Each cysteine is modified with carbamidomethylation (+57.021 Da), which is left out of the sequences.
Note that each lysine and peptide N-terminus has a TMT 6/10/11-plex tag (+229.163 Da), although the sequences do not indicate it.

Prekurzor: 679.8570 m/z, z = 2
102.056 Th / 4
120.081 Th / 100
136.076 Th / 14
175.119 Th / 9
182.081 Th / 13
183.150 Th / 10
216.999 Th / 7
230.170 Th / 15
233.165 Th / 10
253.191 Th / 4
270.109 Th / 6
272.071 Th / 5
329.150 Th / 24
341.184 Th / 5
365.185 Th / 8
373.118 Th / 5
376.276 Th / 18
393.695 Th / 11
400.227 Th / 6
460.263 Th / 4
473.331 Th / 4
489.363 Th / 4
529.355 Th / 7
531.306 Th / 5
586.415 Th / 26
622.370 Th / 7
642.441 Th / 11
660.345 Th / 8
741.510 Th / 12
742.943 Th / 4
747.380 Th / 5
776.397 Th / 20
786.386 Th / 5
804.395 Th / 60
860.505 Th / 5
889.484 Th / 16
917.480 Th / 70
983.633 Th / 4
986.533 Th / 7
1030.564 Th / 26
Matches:
- TEAESGLLFY (0.99)
PTMs: only the fixed ones
Precursor mass error: +1.9 ppm
Intensity explained: 66%
Bonds covered: 7 of 9
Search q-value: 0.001
Neutral mass: 1357.699 Da
Specificity: one end was not made by the enzyme
Residues the ladder does not order: T1-E2, A3-E4
Peak labels: 182.08 (y1+ +Y); 329.15 (y2+ +F); 460.26 (b2+ +TE); 660.35 (b4+ +AE); 747.38 (b5+ +S); 804.40 (b6+ +G); 917.48 (b7+ +L); 1030.56 (b8+ +L); 786.39 (b6-H2O+); 776.40 (a6+); 889.48 (a7+); 102.06 (imm E); 120.08 (imm F); 136.08 (imm Y); 230.17 (whole tag)

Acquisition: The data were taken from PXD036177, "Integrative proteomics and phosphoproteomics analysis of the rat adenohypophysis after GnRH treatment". The sample originates from Rattus norvegicus. Cleaved with trypsin. Acquisition details: instrument Q Exactive HF, fragmentation HCD.